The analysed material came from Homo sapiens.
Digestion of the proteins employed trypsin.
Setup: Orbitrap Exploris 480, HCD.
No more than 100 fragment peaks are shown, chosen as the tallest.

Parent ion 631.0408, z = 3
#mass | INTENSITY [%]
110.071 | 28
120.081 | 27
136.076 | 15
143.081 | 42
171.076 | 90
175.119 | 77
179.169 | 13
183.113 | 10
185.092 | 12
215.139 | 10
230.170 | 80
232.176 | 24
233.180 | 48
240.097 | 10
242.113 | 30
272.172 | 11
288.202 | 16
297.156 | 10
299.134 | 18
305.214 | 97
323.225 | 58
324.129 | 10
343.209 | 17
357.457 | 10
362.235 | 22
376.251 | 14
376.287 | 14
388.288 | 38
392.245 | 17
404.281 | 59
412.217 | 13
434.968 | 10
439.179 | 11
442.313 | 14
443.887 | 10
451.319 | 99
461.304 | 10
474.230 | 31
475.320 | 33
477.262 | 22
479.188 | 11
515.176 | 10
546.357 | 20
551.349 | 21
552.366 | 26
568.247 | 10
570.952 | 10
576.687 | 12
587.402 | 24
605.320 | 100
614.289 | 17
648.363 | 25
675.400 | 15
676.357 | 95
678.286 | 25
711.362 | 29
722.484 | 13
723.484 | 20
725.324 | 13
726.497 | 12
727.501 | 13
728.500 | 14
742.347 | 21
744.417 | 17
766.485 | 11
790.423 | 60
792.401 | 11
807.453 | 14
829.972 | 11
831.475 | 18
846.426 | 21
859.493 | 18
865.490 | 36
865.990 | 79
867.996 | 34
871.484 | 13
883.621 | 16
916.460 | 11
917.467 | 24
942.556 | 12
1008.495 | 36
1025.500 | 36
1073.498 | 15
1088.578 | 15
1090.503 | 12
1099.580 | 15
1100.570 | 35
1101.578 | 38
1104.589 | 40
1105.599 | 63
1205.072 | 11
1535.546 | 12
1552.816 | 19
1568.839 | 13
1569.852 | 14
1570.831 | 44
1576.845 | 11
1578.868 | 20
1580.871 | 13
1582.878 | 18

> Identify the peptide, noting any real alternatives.
(tmtpro)-VAAEDW(diox)K(tmtpro)K(tmtpro)
Assignment confidence: highly likely

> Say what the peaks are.
y1	451.32
cleaved tag	305.21
b5	790.42
b1	404.28
b6	1008.50
b2	475.32
y3++	551.35
b3	546.36
y7++	744.42
y2	883.62
b4	675.40
y2++	442.31
a1	376.29

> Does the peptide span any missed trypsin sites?
Uncut after K7; total 1.

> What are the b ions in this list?
b1, b2, b3, b4, b5 and b6.

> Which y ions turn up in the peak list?
y1, y2, y3 and y7.

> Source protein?
Immunoglobulin alpha-2 heavy chain (P0DOX2), residues 402 to 409 (other genes whose proteins hold it: 2).